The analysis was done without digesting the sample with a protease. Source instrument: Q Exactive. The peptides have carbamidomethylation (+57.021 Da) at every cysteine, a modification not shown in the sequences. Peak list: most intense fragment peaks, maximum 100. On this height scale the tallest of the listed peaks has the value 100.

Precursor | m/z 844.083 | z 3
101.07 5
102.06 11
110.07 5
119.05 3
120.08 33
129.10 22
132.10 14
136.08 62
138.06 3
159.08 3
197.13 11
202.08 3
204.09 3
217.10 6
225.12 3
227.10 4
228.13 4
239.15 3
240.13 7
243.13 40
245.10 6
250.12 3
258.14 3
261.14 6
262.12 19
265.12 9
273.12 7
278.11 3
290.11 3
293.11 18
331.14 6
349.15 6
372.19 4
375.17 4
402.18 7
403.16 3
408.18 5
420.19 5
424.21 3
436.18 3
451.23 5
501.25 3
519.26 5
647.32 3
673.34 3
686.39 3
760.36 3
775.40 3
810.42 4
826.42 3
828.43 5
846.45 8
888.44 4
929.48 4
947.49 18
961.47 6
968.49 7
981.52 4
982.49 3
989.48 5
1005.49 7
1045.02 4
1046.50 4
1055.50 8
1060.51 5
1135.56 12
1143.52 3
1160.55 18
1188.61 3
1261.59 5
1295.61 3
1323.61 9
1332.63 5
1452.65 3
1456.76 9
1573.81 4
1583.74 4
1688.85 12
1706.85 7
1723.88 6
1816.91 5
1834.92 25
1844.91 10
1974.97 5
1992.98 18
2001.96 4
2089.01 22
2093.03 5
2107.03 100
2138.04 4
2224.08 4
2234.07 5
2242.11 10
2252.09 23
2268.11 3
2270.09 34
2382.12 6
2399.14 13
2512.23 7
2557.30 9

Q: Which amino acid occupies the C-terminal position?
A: Leucine or isoleucine, symbol L/I.

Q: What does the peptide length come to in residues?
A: Length: 23 residues.

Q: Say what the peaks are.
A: y1 at 132.10; y2 at 261.14; y3 at 424.21; y14 at 1583.74; b2 at 262.12; b3 at 349.15; b4 at 420.19; b5 at 519.26; b6 at 647.32; b8 at 846.45; b9 at 947.49; b14 at 1456.76; b15^2 at 810.42; b16 at 1706.85; b17 at 1834.92; b18^2 at 968.49; b19 at 1992.98; b20 at 2107.03; b21 at 2270.09; b21^2 at 1135.56; b22 at 2399.14; y2-H2O at 243.13; y19-H2O at 2093.03; b2-NH3 at 245.10; b3-H2O at 331.14; b4-H2O at 402.18; b4-NH3 at 403.16; b5-H2O at 501.25; b8-H2O at 828.43; b9-H2O at 929.48; b16-H2O at 1688.85; b17-H2O at 1816.91; b19-H2O at 1974.97; b20-H2O at 2089.01; b20-H2O^2 at 1045.02; b21-H2O at 2252.09; b22-NH3 at 2382.12; a21 at 2242.11; int(SA) at 159.08; int(NS) at 202.08; int(VQ) at 228.13; int(SAV-H2O) at 240.13; int(NY-CO) at 250.12; int(SAV) at 258.14; int(YE-CO) at 265.12; int(NSA) at 273.12; int(NY) at 278.11; int(YE) at 293.11; int(NSAV) at 372.19; int(TGNY) at 436.18; int(PGAQRY) at 673.34; immonium E at 102.06; immonium F at 120.08; immonium Y at 136.08

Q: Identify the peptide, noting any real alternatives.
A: FNSAVQKATPGAQRYSQTGNYEL - 99%

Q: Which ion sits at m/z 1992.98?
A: The peak at m/z 1992.98 is the ion b19, which here means the first 19 residues (FNSAVQKATPGAQRYSQTG), charge 1+.

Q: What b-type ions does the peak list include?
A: b2, b3, b4, b5, b6, b8, b9, b14, b15, b16, b17, b18, b19, b20, b21 and b22.

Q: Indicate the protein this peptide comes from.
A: Dolichyl-diphosphooligosaccharide--protein glycosyltransferase 48 kDa subunit (Ddost, O54734), residues 254 to 276.

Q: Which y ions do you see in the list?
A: y1, y2, y3 and y14.